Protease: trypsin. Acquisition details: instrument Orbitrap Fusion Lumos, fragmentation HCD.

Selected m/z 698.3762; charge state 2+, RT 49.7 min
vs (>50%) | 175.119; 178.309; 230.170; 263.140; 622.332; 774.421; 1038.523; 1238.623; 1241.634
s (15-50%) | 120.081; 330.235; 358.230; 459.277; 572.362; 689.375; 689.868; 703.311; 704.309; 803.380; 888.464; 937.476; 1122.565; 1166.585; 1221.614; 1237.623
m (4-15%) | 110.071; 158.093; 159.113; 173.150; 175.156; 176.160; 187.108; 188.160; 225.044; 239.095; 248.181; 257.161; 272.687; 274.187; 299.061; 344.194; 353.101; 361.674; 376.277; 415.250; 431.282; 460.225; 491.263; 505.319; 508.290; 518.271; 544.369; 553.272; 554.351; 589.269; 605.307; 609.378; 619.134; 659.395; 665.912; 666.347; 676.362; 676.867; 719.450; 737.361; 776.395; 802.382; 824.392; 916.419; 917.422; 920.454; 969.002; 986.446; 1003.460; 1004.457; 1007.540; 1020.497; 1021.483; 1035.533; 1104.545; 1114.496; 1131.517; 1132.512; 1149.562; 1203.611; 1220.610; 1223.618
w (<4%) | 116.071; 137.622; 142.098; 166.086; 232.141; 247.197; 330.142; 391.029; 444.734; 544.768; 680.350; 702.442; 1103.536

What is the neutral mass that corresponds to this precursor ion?
It is 1394.738 Da, since (m/z − 1.00728) × 2 gives that value.

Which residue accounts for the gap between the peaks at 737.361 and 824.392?
Spacing 87.031 -> serine (S), residue mass 87.032.

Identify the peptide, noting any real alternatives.
1) [TMT6plex]-QTISDNFSVR | near certain, 99%

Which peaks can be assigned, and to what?
622.332 y_5; 230.170 intact tag; 774.421 b_5; 175.119 y_1; 1038.523 y_9; 358.230 b_1; 689.868 precursor-NH3^2; 888.464 b_6; 1122.565 b_8; 572.362 b_3; 459.277 b_2; 330.235 a_1; 689.375 precursor-H2O^2; 120.081 imm F; 937.476 y_8; 824.392 y_7; 1035.533 b_7; 659.395 b_4; 158.093 y_1-NH3; 1104.545 b_8-H2O; 737.361 y_6; 431.282 a_2; 1007.540 a_7; 605.307 y_5-NH3; 257.161 y_2-NH3; 508.290 y_4; 274.187 y_2; 344.194 y_3-NH3; 544.369 a_3; 554.351 b_3-H2O; 187.108 SV internal; 920.454 y_8-NH3; 159.113 SV-CO internal; 491.263 y_4-NH3

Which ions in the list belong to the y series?
y1, y2, y4, y5, y6, y7, y8 and y9.

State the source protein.
Transmembrane protein (Q8L954), residues 183 to 192 (not unique: other genes encoding it, 3).

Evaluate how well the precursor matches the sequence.
That is an error of +1.5 ppm, since the calculated m/z is 698.3751.